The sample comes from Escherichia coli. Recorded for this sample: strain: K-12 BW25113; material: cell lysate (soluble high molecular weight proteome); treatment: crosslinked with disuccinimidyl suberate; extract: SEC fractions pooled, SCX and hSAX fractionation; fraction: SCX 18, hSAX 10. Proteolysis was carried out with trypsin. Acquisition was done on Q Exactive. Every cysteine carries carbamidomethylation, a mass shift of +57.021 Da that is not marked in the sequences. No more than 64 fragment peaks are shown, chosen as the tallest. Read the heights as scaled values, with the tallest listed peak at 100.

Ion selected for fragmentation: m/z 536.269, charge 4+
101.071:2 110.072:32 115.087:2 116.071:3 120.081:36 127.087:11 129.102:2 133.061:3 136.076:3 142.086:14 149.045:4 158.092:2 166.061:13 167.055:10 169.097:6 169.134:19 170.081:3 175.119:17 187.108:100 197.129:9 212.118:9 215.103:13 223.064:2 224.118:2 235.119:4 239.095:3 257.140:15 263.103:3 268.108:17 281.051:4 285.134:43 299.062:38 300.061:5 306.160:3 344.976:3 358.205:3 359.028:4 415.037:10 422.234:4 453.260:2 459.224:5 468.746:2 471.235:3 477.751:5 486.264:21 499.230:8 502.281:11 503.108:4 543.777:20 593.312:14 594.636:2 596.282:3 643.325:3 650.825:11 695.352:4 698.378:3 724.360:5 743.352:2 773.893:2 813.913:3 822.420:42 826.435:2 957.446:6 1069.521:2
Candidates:
  DVFHPVFDVDQQGRPVMR (99%)
Modifications: none
Monoisotopic mass: 2141.0476 Da
Share of listed intensity explained: 72%
Bonds covered: 13 of 17
From protein: Glutarate 2-hydroxylase (glaH, Q8X954)
Organism: Escherichia coli
Observed mass: 2141.047 Da
Fragment annotation:
101.07	immonium Q
110.07	immonium H
120.08	immonium F
158.09	y1-NH3
169.13	internal PV-CO
175.12	y1
187.11	a2
197.13	internal PV
215.10	b2
235.12	internal HP
257.14	internal FH-CO
263.10	internal FD
285.13	internal FH
306.16	y2
358.21	y6²⁺
422.23	y7²⁺
459.22	internal PVFD
471.24	a4
477.75	y8-NH3²⁺
486.26	y8²⁺
499.23	b4
502.28	y4
543.78	y9²⁺
593.31	y10²⁺
596.28	b5
643.33	y16³⁺
650.83	y11²⁺
695.35	b6
698.38	y6-NH3
724.36	y12²⁺
773.89	y13²⁺
813.91	y14-NH3²⁺
822.42	y14²⁺
826.44	y7-NH3
957.45	b8
1069.52	y9-NH3